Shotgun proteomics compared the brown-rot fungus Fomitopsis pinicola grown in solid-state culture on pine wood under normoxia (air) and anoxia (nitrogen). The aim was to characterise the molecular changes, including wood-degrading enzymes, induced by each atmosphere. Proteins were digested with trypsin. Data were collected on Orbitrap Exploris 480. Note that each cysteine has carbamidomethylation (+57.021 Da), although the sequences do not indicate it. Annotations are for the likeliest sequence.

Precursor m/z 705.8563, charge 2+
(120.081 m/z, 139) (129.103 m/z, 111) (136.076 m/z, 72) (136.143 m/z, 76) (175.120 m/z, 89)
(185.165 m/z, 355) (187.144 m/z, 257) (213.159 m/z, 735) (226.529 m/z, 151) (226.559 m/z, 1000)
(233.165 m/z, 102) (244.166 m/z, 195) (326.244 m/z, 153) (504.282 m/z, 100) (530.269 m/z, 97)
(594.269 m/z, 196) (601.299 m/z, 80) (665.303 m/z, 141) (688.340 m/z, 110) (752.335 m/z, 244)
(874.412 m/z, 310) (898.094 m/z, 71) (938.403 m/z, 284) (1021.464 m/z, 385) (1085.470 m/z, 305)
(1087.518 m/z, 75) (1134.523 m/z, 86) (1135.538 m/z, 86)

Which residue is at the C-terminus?
R, that is, arginine.

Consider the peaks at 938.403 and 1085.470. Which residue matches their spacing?
The separation is 147.067, consistent with phenylalanine (F) at residue mass 147.068.

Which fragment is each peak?
y1 +R 175.120
y6 594.269
y7 +A 665.303
y8 +S 752.335
y10 +GE 938.403
y11 +F 1085.470
b2 +VL 213.159
b3 +I 326.244
b12 1135.538
y6-CH4SO 530.269
y8-CH4SO 688.340
y11-CH4SO 1021.464
a2 185.165
immonium F 120.081

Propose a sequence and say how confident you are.
VLIFGESAGGGM[+15.9949]TR 0.99

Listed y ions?
y1, y6, y7, y8, y10 and y11.

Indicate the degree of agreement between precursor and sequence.
Referenced to the computed m/z of 705.8559, the error is +0.5 ppm.

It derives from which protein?
Carboxylic ester hydrolase (DAEQUDRAFT_748924, A0A165TFC7, Daedalea quercina), residues 359 to 372 (shared; other genes: 1).

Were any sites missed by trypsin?
Zero missed sites.